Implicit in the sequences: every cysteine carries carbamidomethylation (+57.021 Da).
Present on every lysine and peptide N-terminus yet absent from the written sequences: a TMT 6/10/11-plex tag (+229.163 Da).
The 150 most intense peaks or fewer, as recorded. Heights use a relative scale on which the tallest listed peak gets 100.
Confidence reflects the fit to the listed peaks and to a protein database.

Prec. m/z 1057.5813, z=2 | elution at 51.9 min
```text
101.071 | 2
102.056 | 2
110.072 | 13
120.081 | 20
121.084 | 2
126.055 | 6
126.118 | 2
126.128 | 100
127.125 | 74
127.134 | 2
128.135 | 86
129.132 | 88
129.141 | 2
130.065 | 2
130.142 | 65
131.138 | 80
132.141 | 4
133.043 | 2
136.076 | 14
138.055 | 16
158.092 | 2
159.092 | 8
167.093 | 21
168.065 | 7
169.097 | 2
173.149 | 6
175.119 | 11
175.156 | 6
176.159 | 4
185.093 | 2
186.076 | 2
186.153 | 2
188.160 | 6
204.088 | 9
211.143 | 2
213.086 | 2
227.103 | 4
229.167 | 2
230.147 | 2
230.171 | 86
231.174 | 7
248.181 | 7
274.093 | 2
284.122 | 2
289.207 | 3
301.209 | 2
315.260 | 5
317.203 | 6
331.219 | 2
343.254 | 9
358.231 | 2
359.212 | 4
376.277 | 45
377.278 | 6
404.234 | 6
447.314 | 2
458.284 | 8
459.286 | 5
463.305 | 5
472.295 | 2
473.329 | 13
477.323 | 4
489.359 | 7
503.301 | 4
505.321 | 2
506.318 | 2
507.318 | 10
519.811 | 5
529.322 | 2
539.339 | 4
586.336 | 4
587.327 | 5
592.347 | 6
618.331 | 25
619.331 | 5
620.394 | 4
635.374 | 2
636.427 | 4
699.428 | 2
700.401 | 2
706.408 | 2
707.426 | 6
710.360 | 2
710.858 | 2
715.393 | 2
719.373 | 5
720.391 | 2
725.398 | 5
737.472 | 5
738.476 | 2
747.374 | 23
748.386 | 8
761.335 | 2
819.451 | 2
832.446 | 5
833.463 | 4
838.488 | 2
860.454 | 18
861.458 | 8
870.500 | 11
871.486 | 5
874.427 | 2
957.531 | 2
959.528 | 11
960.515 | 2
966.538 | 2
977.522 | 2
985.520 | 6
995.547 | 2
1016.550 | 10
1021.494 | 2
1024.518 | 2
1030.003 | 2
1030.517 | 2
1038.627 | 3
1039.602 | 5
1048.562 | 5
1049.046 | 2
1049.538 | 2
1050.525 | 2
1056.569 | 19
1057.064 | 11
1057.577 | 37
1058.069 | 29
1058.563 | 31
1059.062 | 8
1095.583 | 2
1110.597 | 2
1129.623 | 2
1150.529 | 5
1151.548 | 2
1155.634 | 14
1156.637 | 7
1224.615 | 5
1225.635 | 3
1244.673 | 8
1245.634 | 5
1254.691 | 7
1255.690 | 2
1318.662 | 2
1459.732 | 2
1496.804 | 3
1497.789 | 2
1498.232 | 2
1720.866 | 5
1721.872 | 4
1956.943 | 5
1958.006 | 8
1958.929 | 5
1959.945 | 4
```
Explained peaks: immonium E = 102.056 | tag reporter = 126.118 | tag reporter = 126.128 | tag reporter = 127.125 | tag reporter = 127.134 | tag reporter = 128.135 | tag reporter = 129.132 | tag reporter = 129.141 | tag reporter = 130.142 | tag reporter = 131.138 | tag reporter 13C = 132.141 | immonium Y = 136.076 | whole tag = 230.171 | whole tag 13C = 231.174 | a1 = 289.207 | b1 = 317.203 | y1 = 376.277 | y1 13C = 377.278 | b2 = 404.234 | b3 = 503.301 | y2 = 507.318 | b4 = 618.331 | b4 13C = 619.331 | y3 = 620.394 | y4 = 707.426 | a5 = 719.373 | b5 = 747.374 | b6 = 860.454 | b6 13C = 861.458 | y5 = 870.500 | b7 = 959.528 | y6 = 985.520 | b8 = 1016.550 | precursor-H2O(2+) = 1048.562 | precursor-NH3(2+) = 1049.046 | precursor(2+) = 1057.577 | b9 = 1129.623 | y8 = 1155.634 | y8 13C = 1156.637 | b10 = 1244.673 | y9 = 1254.691 | y9 13C = 1255.690 | y11 = 1496.804 | b14-H2O = 1720.866 | b14-H2O 13C = 1721.872
Likeliest peptide: SSVDELVGIDYSLMK [firm, 99%]
PTMs: only the fixed ones
Calculated monoisotopic mass: 2113.1383 Da
Precursor mass error: +4.6 ppm
Intensity explained: 64%
Bonds covered: 14 of 14
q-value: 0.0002
Species: Homo sapiens
Precursor neutral mass: 2113.148 Da

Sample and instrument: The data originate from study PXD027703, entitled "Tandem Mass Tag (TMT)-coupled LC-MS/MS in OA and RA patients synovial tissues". The material is from Homo sapiens. The sample was digested using trypsin. Acquisition details: instrument Q Exactive, fragmentation HCD.